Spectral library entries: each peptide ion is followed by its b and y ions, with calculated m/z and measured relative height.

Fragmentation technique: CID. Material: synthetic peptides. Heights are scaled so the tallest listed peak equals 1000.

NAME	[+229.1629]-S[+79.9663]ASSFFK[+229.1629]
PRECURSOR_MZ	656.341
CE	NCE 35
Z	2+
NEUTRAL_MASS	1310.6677
No.	Product m/z	Relative intensity	annotation
1	376.28	610	y1
2	397.17	450	b1
3	458.26	20	y6++
4	468.21	90	b2
5	523.34	560	y2
6	555.24	90	b3
7	642.27	40	b4
8	670.41	410	y3
9	757.44	710	y4
10	789.34	30	b5
11	844.48	600	y5
12	915.51	1000	y6
13	936.41	210	b6
//

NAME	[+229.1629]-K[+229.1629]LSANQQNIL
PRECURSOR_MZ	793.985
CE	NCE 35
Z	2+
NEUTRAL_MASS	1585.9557
No.	Product m/z	Relative intensity	annotation
1	487.29	10	y4
2	550.85	50	b6++
3	587.43	40	b1
4	615.35	220	y5
5	671.90	850	b8++
6	700.51	30	b2
7	728.44	1000	b9++
8	729.39	80	y6
9	858.58	20	b4
10	972.62	30	b5
11	1000.54	10	y9
12	1100.68	40	b6
13	1228.74	30	b7
//

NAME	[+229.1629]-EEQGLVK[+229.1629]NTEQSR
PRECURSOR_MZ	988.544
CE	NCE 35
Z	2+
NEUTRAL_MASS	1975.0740
No.	Product m/z	Relative intensity	annotation
1	359.21	190	b1
2	390.21	190	y3
3	488.26	380	b2
4	519.25	100	y4
5	546.30	70	y7++
6	595.84	50	y8++
7	616.31	230	b3
8	620.30	180	y5
9	621.88	90	b7++
10	673.34	270	b4
11	678.90	80	b8++
12	680.89	190	y10++
13	729.42	110	b9++
14	734.34	300	y6
15	744.92	590	y11++
16	786.42	520	b5
17	793.94	230	b10++
18	809.44	1000	y12++
19	857.97	270	b11++
20	885.49	530	b6
21	901.49	580	b12++
22	1091.60	610	y7
23	1190.67	380	y8
24	1242.75	280	b7
25	1303.75	150	y9
26	1356.79	150	b8
27	1360.77	400	y10
28	1457.84	50	b9
29	1488.83	210	y11
30	1586.88	290	b10
31	1617.88	190	y12
32	1714.94	80	b11
33	1801.97	210	b12
//

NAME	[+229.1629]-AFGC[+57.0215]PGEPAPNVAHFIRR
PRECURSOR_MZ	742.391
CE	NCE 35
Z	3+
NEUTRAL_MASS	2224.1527
No.	Product m/z	Relative intensity	annotation
1	301.21	30	b1
2	364.72	10	y5++
3	400.24	30	y6++
4	444.30	30	y3
5	448.28	40	b2
6	449.77	40	y7++
7	505.30	30	b3
8	506.79	20	y8++
9	555.32	120	y9++
10	591.37	30	y4
11	639.36	1000	y11++
12	665.33	210	b4
13	703.89	90	y12++
14	728.43	250	y5
15	732.40	80	y13++
16	762.38	10	b5
17	780.92	160	y14++
18	799.47	50	y6
19	817.90	20	b14++
20	819.40	30	b6
21	889.45	80	y16++
22	891.44	70	b15++
23	947.98	30	b16++
24	948.44	440	b7
25	962.98	160	y17++
26	1012.58	20	y8
27	1026.03	300	b17++
28	1109.63	10	y9
29	1116.53	50	b9
30	1213.59	10	b10
31	1277.72	10	y11
32	1327.63	50	b11
33	1497.74	10	b13
//

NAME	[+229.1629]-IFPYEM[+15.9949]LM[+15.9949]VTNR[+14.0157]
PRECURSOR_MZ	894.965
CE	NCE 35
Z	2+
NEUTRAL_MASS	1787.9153
No.	Product m/z	Relative intensity	annotation
1	303.18	30	y2
2	343.25	650	b1
3	404.23	50	y3
4	455.73	10	y7++
5	490.32	1000	b2
6	503.29	50	y4
7	587.38	60	b3
8	601.78	10	y9++
9	650.33	80	y5
10	723.84	80	y11++
11	750.44	120	b4
12	763.41	50	y6
13	879.48	350	b5
14	910.45	60	y7
15	1026.52	40	b6
16	1039.49	50	y8
17	1139.60	90	b7
18	1202.55	30	y9
19	1286.64	20	b8
20	1299.61	250	y10
21	1385.70	130	b9
22	1446.68	90	y11
23	1600.80	10	b11
//

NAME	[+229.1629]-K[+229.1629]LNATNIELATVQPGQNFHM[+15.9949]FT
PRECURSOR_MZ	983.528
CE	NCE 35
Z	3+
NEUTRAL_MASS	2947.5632
No.	Product m/z	Relative intensity	annotation
1	493.82	10	b5++
2	547.74	20	y9++
3	551.23	90	y4
4	587.43	30	b1
5	607.39	100	b7++
6	611.77	20	y10++
7	661.30	10	y11++
8	671.91	310	b8++
9	698.30	30	y5
10	700.51	20	b2
11	711.83	10	y12++
12	728.45	340	b9++
13	747.35	20	y13++
14	763.97	600	b10++
15	803.89	30	y14++
16	812.34	40	y6
17	814.56	370	b3
18	864.03	180	b12++
19	868.41	40	y15++
20	885.59	30	b4
21	924.95	60	y16++
22	928.06	1000	b13++
23	940.40	40	y7
24	997.42	30	y8
25	1005.09	20	b15++
26	1032.50	40	y18++
27	1069.12	20	b16++
28	1094.47	530	y9
29	1100.68	10	b6
30	1125.04	20	y20++
31	1126.14	40	b17++
32	1199.68	40	b18++
33	1213.77	10	b7
34	1222.53	100	y10
35	1268.21	10	b19++
36	1321.60	60	y11
37	1341.73	10	b20++
38	1342.81	30	b8
39	1422.65	60	y12
40	1455.89	20	b9
41	1493.68	30	y13
42	1526.93	30	b10
43	1606.77	10	y14
44	1727.05	20	b12
45	1855.11	20	b13
//

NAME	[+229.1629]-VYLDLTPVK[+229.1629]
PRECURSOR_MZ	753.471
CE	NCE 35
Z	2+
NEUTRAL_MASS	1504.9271
No.	Product m/z	Relative intensity	annotation
1	329.24	230	b1
2	376.28	450	y1
3	475.34	130	y2
4	492.30	400	b2
5	507.82	60	y7++
6	572.40	1000	y3
7	589.36	270	y8++
8	605.39	300	b3
9	673.44	400	y4
10	720.41	990	b4
11	786.53	700	y5
12	833.50	330	b5
13	901.56	270	y6
14	934.54	590	b6
15	1014.64	200	y7
16	1031.60	30	b7
17	1130.67	190	b8
18	1177.70	340	y8
//

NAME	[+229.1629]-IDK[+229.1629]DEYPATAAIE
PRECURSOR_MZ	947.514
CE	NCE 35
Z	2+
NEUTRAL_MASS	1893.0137
No.	Product m/z	Relative intensity	annotation
1	343.25	10	b1
2	458.28	50	b2
3	575.30	30	y6
4	611.84	70	b6++
5	660.37	40	b7++
6	672.36	30	y7
7	695.88	60	b8++
8	746.41	70	b9++
9	776.39	10	y12++
10	781.93	330	b10++
11	815.54	50	b3
12	817.45	1000	b11++
13	835.42	20	y8
14	873.99	250	b12++
15	930.57	170	b4
16	1059.61	40	b5
17	1222.67	110	b6
18	1390.76	20	b8
19	1436.75	30	y11
//

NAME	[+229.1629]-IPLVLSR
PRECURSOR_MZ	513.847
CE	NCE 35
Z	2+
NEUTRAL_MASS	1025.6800
No.	Product m/z	Relative intensity	annotation
1	175.12	60	y1
2	262.15	10	y2
3	342.72	40	y6++
4	343.25	500	b1
5	375.24	10	y3
6	440.31	10	b2
7	474.30	20	y4
8	553.39	90	b3
9	587.39	20	y5
10	652.46	240	b4
11	684.44	1000	y6
12	765.54	150	b5
13	852.58	100	b6
//

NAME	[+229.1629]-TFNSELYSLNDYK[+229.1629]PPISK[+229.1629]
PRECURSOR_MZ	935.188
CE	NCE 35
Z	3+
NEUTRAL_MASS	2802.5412
No.	Product m/z	Relative intensity	annotation
1	331.22	20	b1
2	376.28	50	y1
3	385.75	70	y5++
4	463.31	100	y2
5	478.29	20	b2
6	564.38	90	y6++
7	576.39	40	y3
8	592.33	40	b3
9	645.91	390	y7++
10	673.44	70	y4
11	679.36	20	b4
12	703.43	40	y8++
13	760.45	70	y9++
14	770.50	880	y5
15	808.40	70	b5
16	816.99	20	y10++
17	860.51	80	y11++
18	921.49	80	b6
19	998.58	60	y13++
20	1017.53	1000	b13++
21	1063.10	20	y14++
22	1066.06	20	b14++
23	1084.55	60	b7
24	1106.62	30	y15++
25	1114.59	20	b15++
26	1127.76	30	y6
27	1163.64	40	y16++
28	1171.58	70	b8
29	1214.64	30	b17++
30	1237.17	40	y17++
31	1284.67	20	b9
32	1290.82	20	y7
33	1398.71	30	b10
34	1405.85	10	y8
35	1513.74	220	b11
36	1676.80	30	b12
//

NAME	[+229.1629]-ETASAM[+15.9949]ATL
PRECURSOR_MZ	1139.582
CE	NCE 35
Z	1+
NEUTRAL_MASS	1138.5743
No.	Product m/z	Relative intensity	annotation
1	359.21	70	b1
2	460.26	140	b2
3	531.30	260	b3
4	618.33	350	b4
5	680.33	10	y7
6	689.37	610	b5
7	781.38	40	y8
8	836.40	570	b6
9	907.44	800	b7
10	1008.49	1000	b8
//

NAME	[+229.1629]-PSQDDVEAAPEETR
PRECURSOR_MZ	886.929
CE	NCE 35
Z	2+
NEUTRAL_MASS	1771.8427
No.	Product m/z	Relative intensity	annotation
1	276.17	130	y2
2	327.22	10	b1
3	387.19	10	y7++
4	405.21	90	y3
5	414.26	50	b2
6	542.31	90	b3
7	631.30	340	y5
8	657.34	590	b4
9	702.34	150	y6
10	772.37	990	b5
11	773.38	720	y7
12	871.44	190	b6
13	902.42	100	y8
14	1000.48	440	b7
15	1001.49	1000	y9
16	1071.52	350	b8
17	1116.52	630	y10
18	1142.55	720	b9
19	1231.54	100	y11
20	1359.60	50	y12
21	1368.65	140	b11
22	1446.63	50	y13
23	1497.69	220	b12
24	1598.74	100	b13
//

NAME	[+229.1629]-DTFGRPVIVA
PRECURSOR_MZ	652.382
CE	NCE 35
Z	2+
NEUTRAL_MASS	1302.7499
No.	Product m/z	Relative intensity	annotation
1	189.12	20	y2
2	302.21	10	y3
3	345.20	310	b1
4	403.72	280	b5++
5	429.76	30	y8++
6	446.24	110	b2
7	452.25	40	b6++
8	480.29	20	y9++
9	498.33	60	y5
10	501.78	290	b7++
11	558.32	850	b8++
12	593.31	620	b3
13	607.86	1000	b9++
14	711.45	110	y7
15	806.44	200	b5
16	858.52	150	y8
17	959.57	490	y9
18	1002.56	50	b7
19	1115.64	100	b8
//